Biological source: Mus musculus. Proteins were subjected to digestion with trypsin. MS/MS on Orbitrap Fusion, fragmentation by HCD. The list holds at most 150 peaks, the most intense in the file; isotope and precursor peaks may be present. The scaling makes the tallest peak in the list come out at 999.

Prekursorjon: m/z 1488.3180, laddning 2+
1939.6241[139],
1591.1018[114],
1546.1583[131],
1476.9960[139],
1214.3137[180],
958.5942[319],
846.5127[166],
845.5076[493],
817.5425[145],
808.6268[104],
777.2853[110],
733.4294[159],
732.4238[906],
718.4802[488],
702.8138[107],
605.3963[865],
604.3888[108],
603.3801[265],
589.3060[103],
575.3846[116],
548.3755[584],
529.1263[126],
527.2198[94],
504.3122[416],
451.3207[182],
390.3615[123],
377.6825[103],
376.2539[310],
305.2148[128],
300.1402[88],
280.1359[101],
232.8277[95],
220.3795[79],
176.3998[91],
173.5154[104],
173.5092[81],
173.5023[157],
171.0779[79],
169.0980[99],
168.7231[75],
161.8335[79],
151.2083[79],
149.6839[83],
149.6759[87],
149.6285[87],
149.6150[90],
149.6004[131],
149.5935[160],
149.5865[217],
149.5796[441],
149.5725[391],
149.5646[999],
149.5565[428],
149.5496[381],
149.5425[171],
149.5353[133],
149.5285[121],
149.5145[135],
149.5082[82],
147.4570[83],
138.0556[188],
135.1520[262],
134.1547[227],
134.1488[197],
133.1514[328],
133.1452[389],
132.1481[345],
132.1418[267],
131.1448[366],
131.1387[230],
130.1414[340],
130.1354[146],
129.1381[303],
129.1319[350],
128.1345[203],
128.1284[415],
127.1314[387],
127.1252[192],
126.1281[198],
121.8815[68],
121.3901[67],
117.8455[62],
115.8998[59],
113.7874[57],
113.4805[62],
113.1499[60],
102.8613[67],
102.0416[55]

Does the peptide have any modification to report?
Yes, modified as follows: a TMTpro tag on the N-terminus and a TMTpro tag on K22.

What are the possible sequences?
[+304.2071]-AQVEIITDGEEPAEMIQVLGPK[+304.2071] (0.99)

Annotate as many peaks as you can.
126.1281 = tag reporter, 127.1252 = tag reporter, 127.1314 = tag reporter, 128.1284 = tag reporter, 128.1345 = tag reporter, 129.1319 = tag reporter, 129.1381 = tag reporter, 130.1354 = tag reporter, 130.1414 = tag reporter, 131.1387 = tag reporter, 131.1448 = tag reporter, 132.1418 = tag reporter, 132.1481 = tag reporter, 133.1452 = tag reporter, 133.1514 = tag reporter, 134.1488 = tag reporter, 134.1547 = tag reporter, 135.1520 = tag reporter, 305.2148 = whole tag, 376.2539 = b1, 451.3207 = y1, 504.3122 = b2, 548.3755 = y2, 575.3846 = a3, 603.3801 = b3, 604.3888 = b3 isotope, 605.3963 = y3, 718.4802 = y4, 732.4238 = b4, 733.4294 = b4 isotope, 817.5425 = y5, 845.5076 = b5, 846.5127 = b5 isotope, 958.5942 = b6

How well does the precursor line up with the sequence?
Referenced to the computed m/z of 1488.3164, the error is +1.1 ppm.

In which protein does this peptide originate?
Macrophage-capping protein (Capg, P24452), residues 208 to 229.

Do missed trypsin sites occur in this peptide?
No.

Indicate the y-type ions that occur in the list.
y1, y2, y3, y4 and y5.